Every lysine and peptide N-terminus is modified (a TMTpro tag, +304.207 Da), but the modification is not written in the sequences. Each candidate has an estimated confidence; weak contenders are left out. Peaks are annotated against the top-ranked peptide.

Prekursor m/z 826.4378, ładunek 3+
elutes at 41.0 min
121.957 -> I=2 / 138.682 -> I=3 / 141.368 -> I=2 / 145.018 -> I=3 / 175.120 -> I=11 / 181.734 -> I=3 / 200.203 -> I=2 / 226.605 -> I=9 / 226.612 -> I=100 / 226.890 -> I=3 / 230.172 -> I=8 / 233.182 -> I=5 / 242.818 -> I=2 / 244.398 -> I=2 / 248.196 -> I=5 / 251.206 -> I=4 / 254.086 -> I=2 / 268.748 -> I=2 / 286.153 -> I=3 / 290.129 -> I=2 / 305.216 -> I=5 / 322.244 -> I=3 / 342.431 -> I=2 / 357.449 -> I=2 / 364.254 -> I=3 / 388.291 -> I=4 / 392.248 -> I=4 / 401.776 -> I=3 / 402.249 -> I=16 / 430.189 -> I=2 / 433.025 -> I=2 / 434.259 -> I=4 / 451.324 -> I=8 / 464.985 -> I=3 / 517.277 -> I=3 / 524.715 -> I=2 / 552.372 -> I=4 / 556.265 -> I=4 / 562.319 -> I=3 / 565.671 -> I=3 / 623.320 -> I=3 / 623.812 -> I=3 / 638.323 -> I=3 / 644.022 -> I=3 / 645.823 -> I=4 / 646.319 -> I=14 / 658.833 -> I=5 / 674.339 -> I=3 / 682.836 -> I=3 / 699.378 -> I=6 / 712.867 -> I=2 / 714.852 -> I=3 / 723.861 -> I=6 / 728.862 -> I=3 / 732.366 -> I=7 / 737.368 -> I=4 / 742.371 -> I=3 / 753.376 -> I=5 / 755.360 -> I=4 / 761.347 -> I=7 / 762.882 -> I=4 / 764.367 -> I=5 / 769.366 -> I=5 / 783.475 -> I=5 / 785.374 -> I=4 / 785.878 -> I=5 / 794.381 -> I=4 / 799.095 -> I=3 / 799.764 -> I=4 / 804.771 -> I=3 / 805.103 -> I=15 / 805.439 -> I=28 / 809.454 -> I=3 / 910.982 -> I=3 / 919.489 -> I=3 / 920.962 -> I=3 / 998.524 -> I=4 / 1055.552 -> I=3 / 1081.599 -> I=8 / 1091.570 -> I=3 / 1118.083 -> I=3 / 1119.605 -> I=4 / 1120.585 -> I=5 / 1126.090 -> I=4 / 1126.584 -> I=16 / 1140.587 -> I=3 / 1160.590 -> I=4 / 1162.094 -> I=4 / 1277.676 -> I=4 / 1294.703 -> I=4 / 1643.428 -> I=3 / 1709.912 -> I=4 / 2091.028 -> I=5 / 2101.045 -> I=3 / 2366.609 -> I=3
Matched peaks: 175.120 y1+, 286.153 y2-NH3+, 305.216 whole tag, 364.254 a1+, 392.248 b1+, 402.249 y3+, 517.277 y4+, 646.319 y5+, 761.347 y6+, 805.103 p-CH4SO+++, 805.439 p-CH4SO+++ M+1, 910.982 y13-NH3++, 919.489 y13++, 1119.605 b8-CH4SO+, 1277.676 y8-NH3+, 1294.703 y8+, 1709.912 y12+
Top hit: SM[Oxidation]TQSNTLTKDEDVQR
Match probability: 99%
Could also be: none in contention
Modified residues: oxidation on M2; Precursor mass error: +7.7 ppm; Share of listed intensity explained: 25%; Backbone bonds with an ion: 9 of 15; Neutral mass: 2476.292 Da; Order not fixed by the main ion series: M2-T3, S5-L8, T9-K10, V14-Q15

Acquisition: The sample derives from Mus musculus. enzyme=trypsin. The instrument was Orbitrap Exploris 480, and the fragmentation method was HCD.